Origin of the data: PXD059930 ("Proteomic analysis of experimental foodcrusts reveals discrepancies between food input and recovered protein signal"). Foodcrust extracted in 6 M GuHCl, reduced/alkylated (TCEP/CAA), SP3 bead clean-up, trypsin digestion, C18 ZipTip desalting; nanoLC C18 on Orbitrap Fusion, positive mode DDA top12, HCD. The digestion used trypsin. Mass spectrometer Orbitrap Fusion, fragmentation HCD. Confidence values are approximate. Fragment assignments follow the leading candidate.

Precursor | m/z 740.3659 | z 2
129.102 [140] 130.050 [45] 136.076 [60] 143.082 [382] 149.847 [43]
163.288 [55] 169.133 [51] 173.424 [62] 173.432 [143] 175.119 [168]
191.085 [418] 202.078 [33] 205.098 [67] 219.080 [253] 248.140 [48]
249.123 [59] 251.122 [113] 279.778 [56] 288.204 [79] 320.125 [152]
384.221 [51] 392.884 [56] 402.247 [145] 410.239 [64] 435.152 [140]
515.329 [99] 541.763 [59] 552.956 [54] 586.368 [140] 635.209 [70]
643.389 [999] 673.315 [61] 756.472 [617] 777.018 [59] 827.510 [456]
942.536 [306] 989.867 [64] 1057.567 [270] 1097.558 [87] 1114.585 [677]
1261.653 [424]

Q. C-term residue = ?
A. That is arginine (R).

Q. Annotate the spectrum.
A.
175.12 y1 +R
288.20 y2 +L
402.25 y3 +N
515.33 y4 +I
586.37 y5 +A
643.39 y6 +G
756.47 y7 +L
827.51 y8 +A
942.54 y9 +D
1057.57 y10 +D
1114.59 y11 +G
1261.65 y12 +F
219.08 b2 +SM
1097.56 y11-NH3
635.21 b6-H2O
191.09 a2
205.10 int FG
320.13 int FGD
435.15 int FGDD

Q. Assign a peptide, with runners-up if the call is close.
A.
#1 SMFGDDALGAINLR (prob. 0.99)